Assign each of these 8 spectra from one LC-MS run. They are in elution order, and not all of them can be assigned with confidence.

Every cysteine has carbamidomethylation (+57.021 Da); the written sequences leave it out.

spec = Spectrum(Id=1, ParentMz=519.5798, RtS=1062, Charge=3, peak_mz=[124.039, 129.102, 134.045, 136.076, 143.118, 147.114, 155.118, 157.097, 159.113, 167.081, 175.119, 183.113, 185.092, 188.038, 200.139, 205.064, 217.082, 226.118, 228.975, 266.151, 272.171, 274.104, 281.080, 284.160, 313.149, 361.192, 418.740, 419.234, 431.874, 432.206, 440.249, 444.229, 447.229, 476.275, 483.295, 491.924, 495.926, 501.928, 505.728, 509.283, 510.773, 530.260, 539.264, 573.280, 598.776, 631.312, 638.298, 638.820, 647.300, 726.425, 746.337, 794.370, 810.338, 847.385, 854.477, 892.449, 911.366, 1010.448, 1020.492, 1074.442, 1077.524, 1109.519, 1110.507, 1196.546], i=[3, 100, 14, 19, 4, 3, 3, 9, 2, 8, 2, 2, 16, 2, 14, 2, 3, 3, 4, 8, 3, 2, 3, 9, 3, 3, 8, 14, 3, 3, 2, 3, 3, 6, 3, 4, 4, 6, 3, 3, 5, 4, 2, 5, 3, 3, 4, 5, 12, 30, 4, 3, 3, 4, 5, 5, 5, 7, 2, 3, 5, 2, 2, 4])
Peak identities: 134.045 is y1+ +D; 281.080 is y2+ +M[Oxidation]; 810.338 is y7+; 911.366 is y8+ +T; 1074.442 is y9+ +Y; 200.139 is b2+ +AK; 483.295 is b5+ +PSV; 638.820 is b12++; 217.082 is y2-CH4SO+; 274.104 is y3-CH4SO+; 746.337 is y7-CH4SO+; 847.385 is y8-CH4SO+; 1010.448 is y9-CH4SO+; 1196.546 is y11-CH4SO+; 183.113 is b2-NH3+; 136.076 is Y immonium
Ranked matches:
#1 AKPSVYTSK[Methyl]DQGM[Oxidation]D, 0.25
#2 AKPSVYTSKD[Methyl]QGM[Oxidation]D, 0.15
#3 other, 0.60
Precursor neutral mass: 1555.718 Da

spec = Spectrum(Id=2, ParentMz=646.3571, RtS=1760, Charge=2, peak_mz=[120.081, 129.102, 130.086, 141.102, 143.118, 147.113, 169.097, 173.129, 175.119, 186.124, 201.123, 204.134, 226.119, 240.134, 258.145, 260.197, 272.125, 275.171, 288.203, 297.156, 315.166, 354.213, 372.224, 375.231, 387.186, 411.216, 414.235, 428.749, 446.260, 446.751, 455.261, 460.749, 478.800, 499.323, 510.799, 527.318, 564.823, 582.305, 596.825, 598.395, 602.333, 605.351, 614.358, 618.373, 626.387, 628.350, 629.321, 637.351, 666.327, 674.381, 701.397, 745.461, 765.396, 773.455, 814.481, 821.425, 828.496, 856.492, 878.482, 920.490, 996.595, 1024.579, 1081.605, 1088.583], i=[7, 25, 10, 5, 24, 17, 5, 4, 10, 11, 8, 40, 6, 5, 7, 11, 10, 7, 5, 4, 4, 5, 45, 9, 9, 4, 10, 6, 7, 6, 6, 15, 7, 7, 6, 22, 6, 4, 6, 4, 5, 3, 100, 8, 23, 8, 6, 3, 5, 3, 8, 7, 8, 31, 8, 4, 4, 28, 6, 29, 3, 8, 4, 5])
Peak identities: 147.113 is y1+ +K; 204.134 is y2+ +G; 275.171 is y3+ +A; 372.224 is y4+ +P; 666.327 is y6+ +FM[Oxidation]; 765.396 is y7+ +V; 878.482 is y8+ +I; 510.799 is y9++ +K[Methyl]; 596.825 is y11++ +GD; 272.125 is b3+ +VGD; 414.235 is b4+ +K[Methyl]; 527.318 is b5+ +I; 626.387 is b6+ +V; 773.455 is b7+ +F; 920.490 is b8+ +M[Oxidation]; 460.749 is b8++; 1088.583 is b10+ +PA; 130.086 is y1-NH3+; 186.124 is y2-H2O+; 258.145 is y3-NH3+; 354.213 is y4-H2O+; 455.261 is y5-CH4SO+; 602.333 is y6-CH4SO+; 701.397 is y7-CH4SO+; 814.481 is y8-CH4SO+; 478.800 is y9-CH4SO++; 564.823 is y11-CH4SO++; 856.492 is b8-CH4SO+; 1024.579 is b10-CH4SO+; 1081.605 is b11-CH4SO+; 129.102 is a2+; 499.323 is a5+; 598.395 is a6+; 745.461 is a7+; 614.358 is precursor-CH4SO++; 637.351 is precursor-H2O++; 141.102 is int. PA-CO; 169.097 is int. PA; 226.119 is int. PAG; 315.166 is int. GDK[Methyl]; 120.081 is F immonium
Ranked matches:
#1 VGDK[Methyl]IVFM[Oxidation]PAGK, 0.90
Molecular formula: C59H98N14O16S
Theoretical neutral mass: 1290.7006 Da
Precursor neutral mass: 1290.700 Da
Residues whose order the peaks leave open: G2-D3

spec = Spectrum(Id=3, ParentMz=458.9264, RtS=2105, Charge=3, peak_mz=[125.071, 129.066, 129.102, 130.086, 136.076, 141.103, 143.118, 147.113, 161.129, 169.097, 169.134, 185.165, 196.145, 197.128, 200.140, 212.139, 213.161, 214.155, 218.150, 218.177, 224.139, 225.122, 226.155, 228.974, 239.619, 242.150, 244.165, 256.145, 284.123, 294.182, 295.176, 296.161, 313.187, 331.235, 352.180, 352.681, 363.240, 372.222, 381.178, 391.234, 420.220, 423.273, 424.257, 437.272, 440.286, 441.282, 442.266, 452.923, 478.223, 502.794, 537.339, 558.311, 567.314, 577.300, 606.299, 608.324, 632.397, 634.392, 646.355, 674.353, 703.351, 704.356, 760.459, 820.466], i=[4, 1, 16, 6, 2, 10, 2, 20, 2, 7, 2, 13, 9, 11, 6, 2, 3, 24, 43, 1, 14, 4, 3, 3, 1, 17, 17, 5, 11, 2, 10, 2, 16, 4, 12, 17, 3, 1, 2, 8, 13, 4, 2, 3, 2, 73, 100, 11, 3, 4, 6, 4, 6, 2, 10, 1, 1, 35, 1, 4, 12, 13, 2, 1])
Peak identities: 147.113 is y1+ +K; 632.397 is y5+; 760.459 is y6+ +Q; 437.272 is y7++ +I; 502.794 is y8++ +M; 567.314 is y9++ +E; 242.150 is b2+ +QL; 129.102 is y1-H2O+; 130.086 is y1-NH3+; 372.222 is y6-NH3++; 558.311 is y9-H2O++; 224.139 is b2-H2O+; 225.122 is b2-NH3+; 214.155 is a2+; 452.923 is precursor-H2O+++
Ranked matches:
#1 QLEMIQK[Methyl]E[Methyl]ISK, 0.80
#2 other, 0.20
Precursor neutral mass: 1373.757 Da

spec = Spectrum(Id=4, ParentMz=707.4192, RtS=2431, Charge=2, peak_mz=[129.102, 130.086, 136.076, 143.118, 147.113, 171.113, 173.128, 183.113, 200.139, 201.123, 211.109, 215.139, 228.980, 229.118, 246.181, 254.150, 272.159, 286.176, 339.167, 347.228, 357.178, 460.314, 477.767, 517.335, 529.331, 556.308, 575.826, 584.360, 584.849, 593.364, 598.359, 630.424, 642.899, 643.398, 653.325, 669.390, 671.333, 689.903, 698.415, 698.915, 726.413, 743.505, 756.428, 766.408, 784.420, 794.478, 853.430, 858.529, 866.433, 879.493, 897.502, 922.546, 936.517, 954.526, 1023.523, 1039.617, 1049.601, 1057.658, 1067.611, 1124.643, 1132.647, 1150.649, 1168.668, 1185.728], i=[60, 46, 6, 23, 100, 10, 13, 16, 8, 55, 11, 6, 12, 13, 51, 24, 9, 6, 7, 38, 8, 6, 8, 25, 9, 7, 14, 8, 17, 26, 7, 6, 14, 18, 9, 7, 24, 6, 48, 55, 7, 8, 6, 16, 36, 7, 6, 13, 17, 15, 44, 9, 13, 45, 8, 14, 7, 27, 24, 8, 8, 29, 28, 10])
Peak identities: 147.113 is y1+ +K; 246.181 is y2+ +V; 347.228 is y3+ +T; 460.314 is y4+ +L; 517.335 is y5+ +G; 630.424 is y6+ +I; 743.505 is y7+ +L; 858.529 is y8+ +D; 1057.658 is y10+ +GK[Methyl]; 529.331 is y10++; 1185.728 is y11+ +Q; 593.364 is y11++; 642.899 is y12++ +V; 229.118 is b2+ +EV; 357.178 is b3+ +Q; 556.308 is b5+ +GK[Methyl]; 671.333 is b6+ +D; 784.420 is b7+ +L; 897.502 is b8+ +I; 954.526 is b9+ +G; 477.767 is b9++; 1067.611 is b10+ +L; 1168.668 is b11+ +T; 129.102 is y1-H2O+; 130.086 is y1-NH3+; 584.360 is y11-H2O++; 584.849 is y11-NH3++; 211.109 is b2-H2O+; 339.167 is b3-H2O+; 653.325 is b6-H2O+; 766.408 is b7-H2O+; 879.493 is b8-H2O+; 936.517 is b9-H2O+; 1049.601 is b10-H2O+; 1150.649 is b11-H2O+; 575.826 is b11-H2O++; 201.123 is a2+; 756.428 is a7+; 1039.617 is a10+; 698.415 is precursor-H2O++; 698.915 is precursor-NH3++; 143.118 is int. IG-CO; 171.113 is int. IG; 200.139 is int. GK[Methyl]; 215.139 is int. LT; 254.150 is int. GLT-H2O; 272.159 is int. GLT; 643.398 is y12++ 13C
Ranked matches:
#1 EVQGK[Methyl]DLIGLTVK, 0.90
Molecular formula: C63H112N16O20
Theoretical neutral mass: 1412.8239 Da
Precursor neutral mass: 1412.824 Da
Residues whose order the peaks leave open: G4-K5

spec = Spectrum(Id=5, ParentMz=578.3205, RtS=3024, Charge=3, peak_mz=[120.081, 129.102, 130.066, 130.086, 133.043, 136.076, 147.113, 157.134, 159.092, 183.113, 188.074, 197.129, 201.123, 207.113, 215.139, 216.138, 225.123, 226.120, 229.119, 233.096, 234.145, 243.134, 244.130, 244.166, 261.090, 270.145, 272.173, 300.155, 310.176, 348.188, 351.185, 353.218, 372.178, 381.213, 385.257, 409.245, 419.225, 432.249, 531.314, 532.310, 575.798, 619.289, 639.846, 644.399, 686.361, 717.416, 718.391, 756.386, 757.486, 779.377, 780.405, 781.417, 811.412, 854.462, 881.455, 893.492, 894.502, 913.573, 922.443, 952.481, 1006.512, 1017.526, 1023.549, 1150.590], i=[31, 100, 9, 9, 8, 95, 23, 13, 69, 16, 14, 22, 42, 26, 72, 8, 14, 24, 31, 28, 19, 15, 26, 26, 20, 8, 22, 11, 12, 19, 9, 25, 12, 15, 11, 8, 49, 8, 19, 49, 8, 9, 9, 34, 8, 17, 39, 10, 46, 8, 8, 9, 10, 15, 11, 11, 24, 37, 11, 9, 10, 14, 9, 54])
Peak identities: no assignments
Ranked matches: no confident match
Precursor neutral mass: 1731.940 Da

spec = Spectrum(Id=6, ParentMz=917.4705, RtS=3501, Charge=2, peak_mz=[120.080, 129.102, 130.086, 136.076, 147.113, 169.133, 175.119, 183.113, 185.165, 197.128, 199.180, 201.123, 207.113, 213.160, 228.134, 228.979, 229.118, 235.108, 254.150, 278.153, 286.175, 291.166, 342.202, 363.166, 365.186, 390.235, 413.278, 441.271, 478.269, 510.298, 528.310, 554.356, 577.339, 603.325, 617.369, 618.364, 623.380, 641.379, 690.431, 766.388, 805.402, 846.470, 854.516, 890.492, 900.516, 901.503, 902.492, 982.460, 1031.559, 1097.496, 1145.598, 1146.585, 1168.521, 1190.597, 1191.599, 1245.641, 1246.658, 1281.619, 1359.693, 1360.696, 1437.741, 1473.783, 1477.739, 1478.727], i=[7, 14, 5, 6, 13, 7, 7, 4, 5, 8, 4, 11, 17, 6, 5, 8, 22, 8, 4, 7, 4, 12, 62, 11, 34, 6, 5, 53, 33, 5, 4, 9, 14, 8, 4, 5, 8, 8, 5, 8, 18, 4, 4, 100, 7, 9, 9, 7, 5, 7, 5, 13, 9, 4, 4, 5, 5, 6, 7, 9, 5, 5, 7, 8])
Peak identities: 147.113 is y1+ +K; 291.166 is y3+ +GS; 390.235 is y4+ +V; 617.369 is y6+ +NL; 902.492 is y9+ +GQ[Deamidated]V; 235.108 is b2+ +SF; 363.166 is b3+ +Q; 129.102 is y1-H2O+; 130.086 is y1-NH3+; 207.113 is a2+; 120.080 is F immonium
Ranked matches:
#1 SFQLNVDQGQ[Deamidated]VNLVGSK, 0.40
#2 SFQLNVDQ[Deamidated]GQVNLVGSK, 0.25
#3 SFQLN[Deamidated]VDQGQVNLVGSK, 0.10
#4 SFQLNVDQGQVN[Deamidated]LVGSK, 0.05
#5 other, 0.20
Precursor neutral mass: 1832.926 Da

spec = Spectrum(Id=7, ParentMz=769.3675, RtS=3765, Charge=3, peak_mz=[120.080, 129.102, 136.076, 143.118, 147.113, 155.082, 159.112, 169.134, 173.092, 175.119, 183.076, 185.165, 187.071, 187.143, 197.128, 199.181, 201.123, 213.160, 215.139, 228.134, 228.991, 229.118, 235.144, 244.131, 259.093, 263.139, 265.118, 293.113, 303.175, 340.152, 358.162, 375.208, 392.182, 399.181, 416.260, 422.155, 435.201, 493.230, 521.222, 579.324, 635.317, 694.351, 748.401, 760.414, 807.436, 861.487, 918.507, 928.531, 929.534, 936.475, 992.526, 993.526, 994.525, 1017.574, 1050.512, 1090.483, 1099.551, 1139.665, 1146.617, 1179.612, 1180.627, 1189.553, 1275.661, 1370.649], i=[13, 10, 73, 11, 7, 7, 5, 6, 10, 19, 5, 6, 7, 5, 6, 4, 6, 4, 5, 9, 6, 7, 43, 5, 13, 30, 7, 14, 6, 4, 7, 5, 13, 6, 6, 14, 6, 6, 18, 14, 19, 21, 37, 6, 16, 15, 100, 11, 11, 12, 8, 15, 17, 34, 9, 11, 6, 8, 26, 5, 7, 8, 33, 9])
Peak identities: no assignments
Ranked matches: no reliable match
Precursor neutral mass: 2305.081 Da

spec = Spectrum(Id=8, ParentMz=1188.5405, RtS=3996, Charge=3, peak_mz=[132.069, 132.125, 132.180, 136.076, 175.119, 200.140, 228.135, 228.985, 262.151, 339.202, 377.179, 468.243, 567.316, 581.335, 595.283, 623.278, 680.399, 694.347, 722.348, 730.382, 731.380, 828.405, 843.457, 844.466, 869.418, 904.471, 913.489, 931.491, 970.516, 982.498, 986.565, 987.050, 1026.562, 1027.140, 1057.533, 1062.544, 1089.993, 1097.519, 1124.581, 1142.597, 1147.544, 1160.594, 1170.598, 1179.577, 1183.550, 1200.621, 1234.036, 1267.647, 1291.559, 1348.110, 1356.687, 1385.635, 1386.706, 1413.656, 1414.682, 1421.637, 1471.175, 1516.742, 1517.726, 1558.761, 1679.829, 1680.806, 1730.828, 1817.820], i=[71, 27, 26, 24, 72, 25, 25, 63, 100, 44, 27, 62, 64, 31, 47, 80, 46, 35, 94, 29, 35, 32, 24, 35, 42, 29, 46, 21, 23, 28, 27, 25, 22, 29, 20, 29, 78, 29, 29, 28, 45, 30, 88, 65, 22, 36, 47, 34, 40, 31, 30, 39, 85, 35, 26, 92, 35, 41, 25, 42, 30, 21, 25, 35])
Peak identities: 175.119 is y1+ +R; 828.405 is y6+; 970.516 is y7+ +K[Methyl]; 1200.621 is y9+ +TE; 1356.687 is y11+ +GV; 1516.742 is y12+ +C; 1089.993 is y17++; 1234.036 is y20++ +SSN; 1291.559 is y21++ +D; 1348.110 is y22++ +I; 1421.637 is y23++ +F; 1471.175 is y24++ +V; 623.278 is b6+; 722.348 is b7+ +V; 869.418 is b8+ +F; 982.498 is b9+ +I; 1097.519 is b10+ +D; 1385.635 is b13+ +SSN; 595.283 is a6+; 136.076 is Y immonium
Ranked matches:
#1 GEVEAHVFIDSSNPNCQYCGVTEK[Methyl]FMEFVR, 0.40
#2 other, 0.60
Precursor neutral mass: 3562.600 Da

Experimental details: Recorded for this sample: organism: Metallosphaera javensis; material: whole cells; treatment: none (host monoculture). The protease here was trypsin. MS/MS on Orbitrap Exploris 480, fragmentation by HCD.